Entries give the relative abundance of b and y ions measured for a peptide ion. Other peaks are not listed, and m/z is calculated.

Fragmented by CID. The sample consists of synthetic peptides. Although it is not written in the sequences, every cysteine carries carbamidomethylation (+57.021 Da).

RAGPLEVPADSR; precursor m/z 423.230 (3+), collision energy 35
productMz:143.09, abundance:1, ann:b3++
productMz:175.12, abundance:2, ann:y1
productMz:228.15, abundance:1, ann:b2
productMz:248.16, abundance:2, ann:b5++
productMz:262.15, abundance:2, ann:y2
productMz:273.14, abundance:66, ann:y5++
productMz:285.17, abundance:1, ann:b3
productMz:322.67, abundance:7, ann:y6++
productMz:362.21, abundance:100, ann:b7++
productMz:377.18, abundance:2, ann:y3
productMz:382.22, abundance:1, ann:b4
productMz:387.19, abundance:2, ann:y7++
productMz:410.74, abundance:5, ann:b8++
productMz:446.26, abundance:7, ann:b9++
productMz:448.22, abundance:2, ann:y4
productMz:495.30, abundance:3, ann:b5
productMz:503.77, abundance:2, ann:b10++
productMz:545.27, abundance:66, ann:y5
productMz:547.29, abundance:1, ann:b11++
productMz:624.35, abundance:20, ann:b6
productMz:644.34, abundance:2, ann:y6
productMz:723.41, abundance:25, ann:b7
productMz:773.38, abundance:1, ann:y7
productMz:820.47, abundance:1, ann:b8
productMz:891.50, abundance:1, ann:b9

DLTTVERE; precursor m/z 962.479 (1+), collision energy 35
productMz:304.16, abundance:4, ann:y2
productMz:330.17, abundance:1, ann:b3
productMz:431.21, abundance:1, ann:b4
productMz:433.20, abundance:1, ann:y3
productMz:530.28, abundance:1, ann:b5
productMz:532.27, abundance:1, ann:y4
productMz:633.32, abundance:2, ann:y5
productMz:659.32, abundance:1, ann:b6
productMz:734.37, abundance:4, ann:y6
productMz:815.43, abundance:14, ann:b7
productMz:847.45, abundance:100, ann:y7

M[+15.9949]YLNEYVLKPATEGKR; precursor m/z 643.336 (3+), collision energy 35
productMz:245.14, abundance:1, ann:y4++
productMz:303.21, abundance:1, ann:y2
productMz:311.11, abundance:8, ann:b2
productMz:331.19, abundance:1, ann:y6++
productMz:360.24, abundance:4, ann:y3
productMz:379.71, abundance:6, ann:y7++
productMz:424.19, abundance:11, ann:b3
productMz:443.76, abundance:8, ann:y8++
productMz:489.28, abundance:2, ann:y4
productMz:500.30, abundance:4, ann:y9++
productMz:538.23, abundance:6, ann:b4
productMz:549.84, abundance:8, ann:y10++
productMz:585.80, abundance:3, ann:b9++
productMz:631.37, abundance:56, ann:y11++
productMz:634.32, abundance:100, ann:b10++
productMz:661.36, abundance:5, ann:y6
productMz:667.28, abundance:5, ann:b5
productMz:669.84, abundance:2, ann:b11++
productMz:695.89, abundance:13, ann:y12++
productMz:720.37, abundance:2, ann:b12++
productMz:752.91, abundance:64, ann:y13++
productMz:758.42, abundance:32, ann:y7
productMz:809.45, abundance:79, ann:y14++
productMz:813.40, abundance:3, ann:b14++
productMz:830.34, abundance:3, ann:b6
productMz:877.45, abundance:5, ann:b15++
productMz:886.51, abundance:7, ann:y8
productMz:890.98, abundance:19, ann:y15++
productMz:929.41, abundance:3, ann:b7
productMz:999.59, abundance:1, ann:y9
productMz:1042.49, abundance:6, ann:b8
productMz:1098.66, abundance:1, ann:y10
productMz:1170.59, abundance:2, ann:b9
productMz:1338.68, abundance:1, ann:b11
productMz:1617.90, abundance:1, ann:y14

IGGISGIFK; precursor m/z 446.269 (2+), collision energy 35
productMz:147.11, abundance:2, ann:y1
productMz:171.11, abundance:24, ann:b2
productMz:228.13, abundance:13, ann:b3
productMz:276.16, abundance:1, ann:y5++
productMz:294.18, abundance:9, ann:y2
productMz:332.71, abundance:1, ann:y6++
productMz:341.22, abundance:16, ann:b4
productMz:361.22, abundance:2, ann:y7++
productMz:389.73, abundance:1, ann:y8++
productMz:407.27, abundance:1, ann:y3
productMz:428.25, abundance:4, ann:b5
productMz:464.29, abundance:11, ann:y4
productMz:485.27, abundance:1, ann:b6
productMz:551.32, abundance:72, ann:y5
productMz:598.36, abundance:5, ann:b7
productMz:664.40, abundance:7, ann:y6
productMz:721.42, abundance:81, ann:y7
productMz:745.42, abundance:4, ann:b8
productMz:778.45, abundance:100, ann:y8

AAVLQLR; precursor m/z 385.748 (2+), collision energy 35
productMz:143.08, abundance:19, ann:b2
productMz:175.12, abundance:7, ann:y1
productMz:242.15, abundance:37, ann:b3
productMz:265.18, abundance:1, ann:y4++
productMz:288.20, abundance:19, ann:y2
productMz:314.71, abundance:98, ann:y5++
productMz:350.23, abundance:6, ann:y6++
productMz:355.23, abundance:25, ann:b4
productMz:416.26, abundance:59, ann:y3
productMz:483.29, abundance:10, ann:b5
productMz:529.35, abundance:100, ann:y4
productMz:596.38, abundance:7, ann:b6
productMz:628.41, abundance:75, ann:y5
productMz:699.45, abundance:2, ann:y6

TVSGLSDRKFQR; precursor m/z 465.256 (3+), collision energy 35
productMz:175.12, abundance:1, ann:y1
productMz:201.12, abundance:5, ann:b2
productMz:225.63, abundance:1, ann:y3++
productMz:288.16, abundance:1, ann:b3
productMz:289.67, abundance:1, ann:y4++
productMz:303.18, abundance:1, ann:y2
productMz:345.18, abundance:1, ann:b4
productMz:367.72, abundance:3, ann:y5++
productMz:408.71, abundance:1, ann:b8++
productMz:425.24, abundance:1, ann:y6++
productMz:450.25, abundance:1, ann:y3
productMz:458.26, abundance:1, ann:b5
productMz:468.75, abundance:1, ann:y7++
productMz:472.76, abundance:1, ann:b9++
productMz:525.30, abundance:1, ann:y8++
productMz:545.29, abundance:1, ann:b6
productMz:546.30, abundance:1, ann:b10++
productMz:553.81, abundance:6, ann:y9++
productMz:578.34, abundance:1, ann:y4
productMz:597.32, abundance:100, ann:y10++
productMz:610.33, abundance:1, ann:b11++
productMz:646.86, abundance:1, ann:y11++
productMz:660.32, abundance:1, ann:b7
productMz:734.44, abundance:1, ann:y5
productMz:816.42, abundance:1, ann:b8
productMz:936.50, abundance:1, ann:y7
productMz:944.52, abundance:1, ann:b9

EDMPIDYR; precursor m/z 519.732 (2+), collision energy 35
productMz:175.12, abundance:4, ann:y1
productMz:245.08, abundance:7, ann:b2
productMz:332.18, abundance:100, ann:y5++
productMz:338.18, abundance:33, ann:y2
productMz:376.12, abundance:9, ann:b3
productMz:397.70, abundance:11, ann:y6++
productMz:453.21, abundance:46, ann:y3
productMz:455.21, abundance:3, ann:y7++
productMz:473.17, abundance:1, ann:b4
productMz:566.29, abundance:8, ann:y4
productMz:586.25, abundance:1, ann:b5
productMz:663.35, abundance:79, ann:y5
productMz:701.28, abundance:7, ann:b6
productMz:794.39, abundance:8, ann:y6
productMz:864.34, abundance:1, ann:b7
productMz:909.41, abundance:1, ann:y7

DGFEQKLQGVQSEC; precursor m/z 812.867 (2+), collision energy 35
productMz:308.09, abundance:4, ann:y2
productMz:320.12, abundance:2, ann:b3
productMz:395.12, abundance:15, ann:y3
productMz:449.17, abundance:3, ann:b4
productMz:502.25, abundance:2, ann:b9++
productMz:523.18, abundance:44, ann:y4
productMz:551.78, abundance:1, ann:b10++
productMz:577.23, abundance:8, ann:b5
productMz:588.79, abundance:1, ann:y10++
productMz:615.81, abundance:3, ann:b11++
productMz:622.25, abundance:6, ann:y5
productMz:653.31, abundance:5, ann:y11++
productMz:659.33, abundance:3, ann:b12++
productMz:679.27, abundance:42, ann:y6
productMz:705.32, abundance:9, ann:b6
productMz:723.85, abundance:14, ann:b13++
productMz:726.84, abundance:5, ann:y12++
productMz:755.35, abundance:3, ann:y13++
productMz:807.33, abundance:1, ann:y7
productMz:818.40, abundance:7, ann:b7
productMz:920.41, abundance:13, ann:y8
productMz:946.46, abundance:78, ann:b8
productMz:1003.48, abundance:9, ann:b9
productMz:1048.51, abundance:12, ann:y9
productMz:1102.55, abundance:100, ann:b10
productMz:1176.57, abundance:9, ann:y10
productMz:1230.61, abundance:33, ann:b11
productMz:1305.61, abundance:2, ann:y11
productMz:1317.64, abundance:7, ann:b12
productMz:1446.69, abundance:10, ann:b13
productMz:1452.68, abundance:1, ann:y12
productMz:1509.70, abundance:1, ann:y13

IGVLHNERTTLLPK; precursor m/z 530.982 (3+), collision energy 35
productMz:171.11, abundance:3, ann:b2
productMz:179.13, abundance:1, ann:y3++
productMz:244.17, abundance:16, ann:y2
productMz:270.18, abundance:11, ann:b3
productMz:286.19, abundance:1, ann:y5++
productMz:336.72, abundance:1, ann:y6++
productMz:357.25, abundance:3, ann:y3
productMz:382.21, abundance:2, ann:b7++
productMz:383.27, abundance:3, ann:b4
productMz:414.77, abundance:6, ann:y7++
productMz:460.26, abundance:3, ann:b8++
productMz:470.33, abundance:2, ann:y4
productMz:479.29, abundance:3, ann:y8++
productMz:510.78, abundance:6, ann:b9++
productMz:520.32, abundance:8, ann:b5
productMz:561.31, abundance:8, ann:b10++
productMz:571.38, abundance:1, ann:y5
productMz:604.84, abundance:84, ann:y10++
productMz:617.85, abundance:36, ann:b11++
productMz:634.37, abundance:1, ann:b6
productMz:661.38, abundance:90, ann:y11++
productMz:672.43, abundance:8, ann:y6
productMz:674.39, abundance:46, ann:b12++
productMz:710.92, abundance:39, ann:y12++
productMz:722.92, abundance:4, ann:b13++
productMz:739.43, abundance:100, ann:y13++
productMz:763.41, abundance:2, ann:b7
productMz:828.53, abundance:5, ann:y7
productMz:919.51, abundance:1, ann:b8
productMz:957.57, abundance:1, ann:y8
productMz:1020.56, abundance:1, ann:b9
productMz:1071.62, abundance:1, ann:y9
productMz:1121.61, abundance:1, ann:b10
productMz:1208.67, abundance:1, ann:y10
productMz:1234.69, abundance:3, ann:b11
productMz:1321.76, abundance:1, ann:y11
productMz:1347.77, abundance:1, ann:b12

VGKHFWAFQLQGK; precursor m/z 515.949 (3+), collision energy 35
productMz:147.11, abundance:1, ann:y1
productMz:157.10, abundance:1, ann:b2
productMz:204.13, abundance:10, ann:y2
productMz:285.16, abundance:9, ann:b5++
productMz:285.19, abundance:9, ann:b3
productMz:287.17, abundance:3, ann:y5++
productMz:332.19, abundance:11, ann:y3
productMz:360.71, abundance:36, ann:y6++
productMz:378.20, abundance:76, ann:b6++
productMz:396.22, abundance:5, ann:y7++
productMz:413.72, abundance:100, ann:b7++
productMz:422.25, abundance:4, ann:b4
productMz:445.28, abundance:63, ann:y4
productMz:487.26, abundance:95, ann:b8++
productMz:489.26, abundance:19, ann:y8++
productMz:551.29, abundance:45, ann:b9++
productMz:562.80, abundance:15, ann:y9++
productMz:569.32, abundance:22, ann:b5
productMz:573.34, abundance:57, ann:y5
productMz:607.83, abundance:26, ann:b10++
productMz:631.33, abundance:20, ann:y10++
productMz:671.86, abundance:36, ann:b11++
productMz:695.37, abundance:29, ann:y11++
productMz:700.37, abundance:14, ann:b12++
productMz:720.40, abundance:99, ann:y6
productMz:723.89, abundance:91, ann:y12++
productMz:755.40, abundance:17, ann:b6
productMz:791.44, abundance:93, ann:y7
productMz:826.44, abundance:27, ann:b7
productMz:973.50, abundance:4, ann:b8
productMz:977.52, abundance:6, ann:y8
productMz:1101.56, abundance:1, ann:b9
productMz:1124.59, abundance:1, ann:y9
productMz:1214.65, abundance:1, ann:b10
productMz:1261.65, abundance:1, ann:y10